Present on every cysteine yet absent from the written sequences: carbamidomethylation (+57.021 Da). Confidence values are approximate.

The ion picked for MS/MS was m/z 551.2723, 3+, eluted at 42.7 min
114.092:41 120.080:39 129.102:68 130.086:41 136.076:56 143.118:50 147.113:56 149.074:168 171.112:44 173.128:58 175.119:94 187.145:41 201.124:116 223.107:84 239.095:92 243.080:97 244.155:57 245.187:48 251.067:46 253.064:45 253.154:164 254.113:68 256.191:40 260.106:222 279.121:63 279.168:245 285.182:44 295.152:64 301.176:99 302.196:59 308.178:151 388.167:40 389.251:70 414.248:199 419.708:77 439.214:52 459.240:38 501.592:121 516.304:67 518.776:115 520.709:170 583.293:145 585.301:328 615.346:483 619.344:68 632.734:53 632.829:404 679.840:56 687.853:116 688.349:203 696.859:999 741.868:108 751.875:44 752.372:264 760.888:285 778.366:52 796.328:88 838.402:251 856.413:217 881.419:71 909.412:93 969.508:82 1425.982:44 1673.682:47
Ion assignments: 175.119 y1 +R | 389.251 y3 +TL | 615.346 y5 +PE | 308.178 y5++ | 583.293 y10++ | 632.829 y11++ +V | 696.859 y12++ +Q | 760.888 y13++ +Q | 260.106 b2 +MQ | 388.167 b3 +Q | 796.328 b7 | 909.412 b8 +L | 687.853 y12-H2O++ | 688.349 y12-NH3++ | 751.875 y13-H2O++ | 752.372 y13-NH3++ | 243.080 b2-NH3 | 881.419 a8 | 173.128 int SL-CO | 201.124 int SL
What it could be:
- MQQVEASLQPETLR, carrying a sodium ion in place of a proton (+21.982 Da) at an undetermined site | 0.90

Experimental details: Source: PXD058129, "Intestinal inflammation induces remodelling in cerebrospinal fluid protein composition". Taxonomy: Mus musculus. The protease here was trypsin. The experiment used Q Exactive as its mass spectrometer.